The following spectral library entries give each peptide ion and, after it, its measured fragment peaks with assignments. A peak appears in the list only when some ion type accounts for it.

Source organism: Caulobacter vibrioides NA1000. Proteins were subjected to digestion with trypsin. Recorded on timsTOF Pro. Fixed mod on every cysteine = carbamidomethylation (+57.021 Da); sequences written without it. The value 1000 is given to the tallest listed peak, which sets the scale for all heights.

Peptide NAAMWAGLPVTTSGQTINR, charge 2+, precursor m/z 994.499
{1173.620, 1000} y11
{815.392, 542} b8
{645.281, 326} b6
{798.358, 252} b8-NH3
{787.396, 236} a8
{574.245, 212} b5
{1600.839, 210} y15
{1414.770, 169} y14
{1343.733, 148} y13
{876.448, 126} y8
{977.499, 119} y9
{702.304, 105} b7
{257.124, 91} b3
{546.248, 83} a5
{685.274, 70} b7-NH3
{503.292, 64} y4
{1286.715, 63} y12
{1011.506, 61} b10
{388.165, 60} b4
{229.130, 57} a3
{775.399, 56} y7
{797.377, 47} b8-H2O
{631.350, 40} y5
{628.258, 34} b6-NH3
Confidence: secure

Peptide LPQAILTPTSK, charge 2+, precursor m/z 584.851
{1055.612, 1000} y10
{1168.695, 674} precursor
{830.495, 366} y8
{533.290, 323} y5
{410.242, 266} b4
{646.378, 265} y6
{759.459, 250} y7
{432.246, 231} y4
{958.558, 189} y9
{523.324, 177} b5
{940.545, 162} y9-H2O
{520.301, 111} y10-NH3 2+ M+1
{519.795, 102} y10-NH3 2+
{941.528, 85} y9-NH3
{624.369, 78} int(PQAILT)
{234.143, 74} y2
{495.327, 66} a5
{339.200, 65} b3
{636.415, 63} b6
{226.117, 58} int(PQ)
{719.451, 42} b7-H2O
{414.232, 42} y4-H2O
{371.228, 24} y7-H2O 2+
{737.463, 22} b7
{297.158, 22} int(PQA)
{812.495, 22} y8-H2O
{393.212, 20} b4-NH3
{576.333, 19} precursor-NH3 2+
Confidence: secure

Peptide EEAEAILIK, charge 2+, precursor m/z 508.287
{757.483, 1000} y7
{557.404, 838} y5
{686.442, 286} y6
{373.280, 274} y3
{512.194, 271} b5-H2O
{441.157, 255} b4-H2O
{739.469, 245} y7-H2O
{486.368, 192} y4
{241.079, 160} b2-H2O
{668.438, 116} y6-H2O
{427.256, 103} int(EAIL)
{298.213, 98} int(AIL)
{260.192, 86} y2
{370.236, 81} y7-H2O 2+
{625.282, 77} b6-H2O
{643.300, 51} b6
{312.119, 49} b3-H2O
{385.210, 48} int(AEAI)
{330.125, 47} b3
Confidence: secure

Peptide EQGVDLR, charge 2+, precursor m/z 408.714
{559.319, 1000} y5
{288.202, 676} y2
{403.228, 516} y3
{670.351, 258} y6-NH3
{502.298, 131} y4
{271.177, 70} y2-NH3
{542.293, 53} y5-NH3
{240.099, 49} b2-H2O
{687.378, 47} y6
{297.118, 42} b3-H2O
{669.369, 37} y6-H2O
{385.220, 21} y3-H2O
{258.106, 19} b2
{272.123, 15} int(GVD)
{485.273, 11} y4-NH3
Confidence: secure